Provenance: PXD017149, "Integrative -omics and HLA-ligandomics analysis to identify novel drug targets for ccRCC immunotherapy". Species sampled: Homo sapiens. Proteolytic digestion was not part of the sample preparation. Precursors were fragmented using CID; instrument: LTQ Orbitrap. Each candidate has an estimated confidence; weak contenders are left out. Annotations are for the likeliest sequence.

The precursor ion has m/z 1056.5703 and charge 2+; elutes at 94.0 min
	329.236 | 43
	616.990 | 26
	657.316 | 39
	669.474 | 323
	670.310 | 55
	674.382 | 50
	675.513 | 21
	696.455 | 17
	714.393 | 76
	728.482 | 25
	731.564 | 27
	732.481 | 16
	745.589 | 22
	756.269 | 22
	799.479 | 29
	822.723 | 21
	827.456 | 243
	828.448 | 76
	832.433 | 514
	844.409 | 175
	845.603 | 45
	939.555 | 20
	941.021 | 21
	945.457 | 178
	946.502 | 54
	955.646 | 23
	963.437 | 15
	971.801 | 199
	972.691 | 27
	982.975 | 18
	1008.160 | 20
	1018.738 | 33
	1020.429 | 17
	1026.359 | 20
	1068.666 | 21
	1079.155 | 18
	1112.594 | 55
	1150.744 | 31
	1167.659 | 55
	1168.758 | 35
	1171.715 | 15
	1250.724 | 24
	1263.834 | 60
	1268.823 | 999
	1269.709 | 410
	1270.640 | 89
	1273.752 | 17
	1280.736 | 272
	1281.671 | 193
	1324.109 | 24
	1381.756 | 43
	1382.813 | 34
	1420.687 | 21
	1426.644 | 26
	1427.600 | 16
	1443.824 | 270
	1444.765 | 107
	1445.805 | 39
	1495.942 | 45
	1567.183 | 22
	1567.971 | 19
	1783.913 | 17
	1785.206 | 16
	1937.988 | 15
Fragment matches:
ion	m/z
y8	945.457
y12	1381.756
b8	844.409
b11	1167.659
b12	1280.736
b13	1443.824
b16	1783.913
b18	1937.988
y11-H2O	1250.724
Sequence: VAPFMANIPLLLYPQDGPR - 0.55